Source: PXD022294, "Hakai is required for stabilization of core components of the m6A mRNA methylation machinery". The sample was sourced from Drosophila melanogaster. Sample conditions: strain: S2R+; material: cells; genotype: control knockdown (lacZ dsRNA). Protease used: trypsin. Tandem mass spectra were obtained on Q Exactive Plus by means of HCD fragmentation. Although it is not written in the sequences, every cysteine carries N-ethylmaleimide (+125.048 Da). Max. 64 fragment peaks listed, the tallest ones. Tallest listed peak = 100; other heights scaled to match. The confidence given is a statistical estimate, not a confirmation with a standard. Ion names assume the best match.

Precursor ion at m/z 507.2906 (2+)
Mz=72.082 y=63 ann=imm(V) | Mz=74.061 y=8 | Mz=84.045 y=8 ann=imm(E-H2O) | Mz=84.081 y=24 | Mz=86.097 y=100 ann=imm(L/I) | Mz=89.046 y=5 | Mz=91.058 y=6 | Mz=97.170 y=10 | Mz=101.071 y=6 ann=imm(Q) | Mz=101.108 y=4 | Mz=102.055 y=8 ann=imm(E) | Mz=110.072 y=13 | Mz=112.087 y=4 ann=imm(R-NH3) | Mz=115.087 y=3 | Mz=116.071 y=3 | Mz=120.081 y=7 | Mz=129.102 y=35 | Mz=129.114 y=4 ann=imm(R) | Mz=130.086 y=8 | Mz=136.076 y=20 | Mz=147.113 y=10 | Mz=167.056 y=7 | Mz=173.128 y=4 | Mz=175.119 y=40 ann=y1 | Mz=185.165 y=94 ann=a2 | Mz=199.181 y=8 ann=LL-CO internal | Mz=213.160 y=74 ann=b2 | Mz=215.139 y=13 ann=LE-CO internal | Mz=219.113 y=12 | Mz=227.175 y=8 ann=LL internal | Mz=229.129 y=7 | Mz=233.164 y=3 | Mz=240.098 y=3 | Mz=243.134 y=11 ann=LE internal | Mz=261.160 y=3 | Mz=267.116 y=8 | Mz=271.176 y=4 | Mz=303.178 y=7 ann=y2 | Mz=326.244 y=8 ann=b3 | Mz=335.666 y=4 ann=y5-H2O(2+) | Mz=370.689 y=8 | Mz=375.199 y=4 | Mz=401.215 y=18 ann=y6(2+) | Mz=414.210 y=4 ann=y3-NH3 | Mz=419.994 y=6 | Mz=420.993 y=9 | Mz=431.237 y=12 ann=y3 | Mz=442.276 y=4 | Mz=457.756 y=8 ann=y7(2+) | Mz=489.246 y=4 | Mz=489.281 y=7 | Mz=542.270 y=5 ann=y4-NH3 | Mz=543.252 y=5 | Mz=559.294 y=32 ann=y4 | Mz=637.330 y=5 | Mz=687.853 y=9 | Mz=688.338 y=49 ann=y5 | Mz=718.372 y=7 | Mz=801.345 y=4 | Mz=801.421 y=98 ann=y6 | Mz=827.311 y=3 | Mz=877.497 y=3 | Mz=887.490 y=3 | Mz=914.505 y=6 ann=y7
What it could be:
#1 VLLEQQQR, 99%
Calculated mass: 1012.5665 Da
Mass error: +0.1 ppm
Intensity explained: 70%
Backbone bonds with an ion: 7 of 7
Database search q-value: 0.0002
Organism: Drosophila melanogaster
Observed mass: 1012.567 Da